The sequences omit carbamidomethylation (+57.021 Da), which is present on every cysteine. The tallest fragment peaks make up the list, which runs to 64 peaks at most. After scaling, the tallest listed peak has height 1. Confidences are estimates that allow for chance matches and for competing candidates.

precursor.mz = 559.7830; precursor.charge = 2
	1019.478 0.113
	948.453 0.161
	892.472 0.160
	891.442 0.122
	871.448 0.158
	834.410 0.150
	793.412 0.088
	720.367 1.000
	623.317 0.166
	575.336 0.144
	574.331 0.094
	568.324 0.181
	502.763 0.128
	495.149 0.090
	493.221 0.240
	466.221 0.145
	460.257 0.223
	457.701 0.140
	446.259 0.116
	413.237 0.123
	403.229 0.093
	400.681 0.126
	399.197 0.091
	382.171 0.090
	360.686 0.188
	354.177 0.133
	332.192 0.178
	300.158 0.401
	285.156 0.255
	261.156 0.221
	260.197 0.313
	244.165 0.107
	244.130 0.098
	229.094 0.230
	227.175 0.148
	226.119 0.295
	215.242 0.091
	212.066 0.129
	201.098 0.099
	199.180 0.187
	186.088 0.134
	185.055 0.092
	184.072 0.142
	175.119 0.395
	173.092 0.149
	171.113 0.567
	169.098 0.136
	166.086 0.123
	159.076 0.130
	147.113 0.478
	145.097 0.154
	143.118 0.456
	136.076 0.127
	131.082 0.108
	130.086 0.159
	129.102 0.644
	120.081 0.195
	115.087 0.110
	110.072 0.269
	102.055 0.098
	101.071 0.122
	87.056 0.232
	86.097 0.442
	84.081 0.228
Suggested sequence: VANNPYGAANK
Confidence: 0.99
Formula: C48H75N15O16; Monoisotopic mass: 1117.5516 Da; Matched intensity: 44%; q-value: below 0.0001; Organism: Ectocarpus siliculosus; Order taken from the database: V1-A2, Y6-G7
Fragment ions: 84.081 -> imm(K-NH3); 87.056 -> imm(N); 129.102 -> y(1)-H2O; 130.086 -> y(1)-NH3; 136.076 -> imm(Y); 143.118 -> a(2); 147.113 -> y(1); 171.113 -> b(2); 244.130 -> y(2)-NH3; 261.156 -> y(2); 285.156 -> b(3); 332.192 -> y(3); 360.686 -> y(7)++; 382.171 -> b(4)-NH3; 399.197 -> b(4); 403.229 -> y(4); 466.221 -> y(9)-NH3++; 623.317 -> y(6); 720.367 -> y(7); 834.410 -> y(8); 948.453 -> y(9)

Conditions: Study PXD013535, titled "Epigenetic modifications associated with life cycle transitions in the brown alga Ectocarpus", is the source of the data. Sample: Ectocarpus siliculosus. Experimental condition: strain: Ec32; material: histones from isolated nuclei; extract: acid-extracted histones, SDS-PAGE gel band, protease digest. Proteins were subjected to digestion with trypsin. Note that the data were acquired on Q Exactive HF-X with HCD fragmentation.